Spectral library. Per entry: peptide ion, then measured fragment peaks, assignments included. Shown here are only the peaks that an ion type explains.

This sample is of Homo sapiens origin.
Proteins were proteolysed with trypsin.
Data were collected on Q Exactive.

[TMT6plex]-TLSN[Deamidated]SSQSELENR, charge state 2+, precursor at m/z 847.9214
(112.0867,82) <imm R-NH3>
(158.0921,100) <y1-NH3>
(175.1187,399) <y1>
(217.0816,86) <internal SE>
(230.1698,999) <whole tag>
(243.1335,63) <internal EL>
(272.1349,241) <y2-NH3>
(289.1612,416) <y2>
(303.2224,248) <a1>
(331.2171,530) <b1>
(416.3063,115) <a2>
(444.3011,255) <b2>
(531.2885,177) <y4>
(531.3339,198) <b3>
(646.3599,624) <b4>
(733.3885,115) <b5>
(747.3627,64) <y6>
(820.4219,77) <b6>
(948.4835,67) <b7>
(1031.4724,101) <y9-H2O>
(1032.4585,55) <y9-NH3>
(1049.4824,826) <y9>
(1251.5425,80) <y11>
(1364.6315,58) <y12>
Assignment confidence: 0.99